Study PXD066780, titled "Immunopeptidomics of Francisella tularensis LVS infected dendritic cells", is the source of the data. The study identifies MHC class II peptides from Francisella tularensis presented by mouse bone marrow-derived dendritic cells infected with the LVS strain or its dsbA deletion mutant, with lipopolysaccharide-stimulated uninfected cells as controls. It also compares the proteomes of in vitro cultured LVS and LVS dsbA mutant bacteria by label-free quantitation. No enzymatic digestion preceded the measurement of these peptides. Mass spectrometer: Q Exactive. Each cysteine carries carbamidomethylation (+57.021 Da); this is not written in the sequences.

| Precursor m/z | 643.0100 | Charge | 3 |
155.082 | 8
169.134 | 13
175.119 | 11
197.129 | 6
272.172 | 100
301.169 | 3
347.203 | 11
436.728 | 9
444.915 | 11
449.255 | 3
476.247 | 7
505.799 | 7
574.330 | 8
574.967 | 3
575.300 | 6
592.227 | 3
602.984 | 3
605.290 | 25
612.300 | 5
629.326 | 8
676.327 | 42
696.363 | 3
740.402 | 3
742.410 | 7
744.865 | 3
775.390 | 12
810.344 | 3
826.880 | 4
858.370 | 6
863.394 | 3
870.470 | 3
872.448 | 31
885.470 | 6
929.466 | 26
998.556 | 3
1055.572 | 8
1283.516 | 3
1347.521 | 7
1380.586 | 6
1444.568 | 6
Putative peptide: KKELEEQLGPVAEETRA
Confidence in the match: 99%
Modifications: none
Formula: C82H139N23O30
Backbone bonds with an ion: 8 of 16
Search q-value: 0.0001
Protein match: Apolipoprotein E (Apoe, P08226)
Protein positions: 85-101
Species: Mus musculus
Precursor neutral mass: 1926.008 Da
Peak annotations: GP internal at 155.082, PV-28 internal at 169.134, PV internal at 197.129, y3 at 347.203, y8(2+) at 436.728, y4 at 476.247, y5 at 605.290, y6 at 676.327, y7 at 775.390, y8 at 872.448, b7 at 885.470, y9 at 929.466, b8 at 998.556, b9 at 1055.572